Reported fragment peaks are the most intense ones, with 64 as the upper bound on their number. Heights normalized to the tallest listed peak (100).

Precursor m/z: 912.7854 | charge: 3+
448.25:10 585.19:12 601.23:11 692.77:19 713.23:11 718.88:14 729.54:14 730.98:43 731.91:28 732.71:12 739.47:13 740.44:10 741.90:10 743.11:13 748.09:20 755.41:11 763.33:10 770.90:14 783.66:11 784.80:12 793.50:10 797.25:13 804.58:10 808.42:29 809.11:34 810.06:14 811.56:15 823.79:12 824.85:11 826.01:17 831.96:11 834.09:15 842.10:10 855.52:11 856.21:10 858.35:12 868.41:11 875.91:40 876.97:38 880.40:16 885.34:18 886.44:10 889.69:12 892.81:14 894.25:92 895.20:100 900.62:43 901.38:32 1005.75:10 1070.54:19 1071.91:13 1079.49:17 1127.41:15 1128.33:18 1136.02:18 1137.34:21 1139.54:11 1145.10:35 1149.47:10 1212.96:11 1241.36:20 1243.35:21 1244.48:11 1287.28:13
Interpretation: HTGPGVLSMANAGSNTNGSQFFITTVK
Posterior probability: 90%
Not ruled out: -
Modifications: none; Formula: C118H186N34O39S; Calculated monoisotopic mass: 2735.3337 Da; Mass error: +0.2 ppm; Explained intensity: 10%; Bonds covered: 5 of 26; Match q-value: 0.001; Organism: Ceratopteris richardii; Neutral mass: 2735.334 Da
Peak annotations: 448.25 y4, 834.09 b18^2, 855.52 y7, 880.40 b9, 1070.54 y9, 1127.41 y10, 1145.10 b23^2

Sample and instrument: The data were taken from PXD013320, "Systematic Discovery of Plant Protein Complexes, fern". Species: Ceratopteris richardii. Sample details: run type: fraction series; material: frond extract; extract: native extract, size exclusion chromatography. Enzymatic digestion was performed using trypsin. The peptides were measured on Orbitrap Fusion. Fragment masses are of low resolution, good to about 0.5 m/z.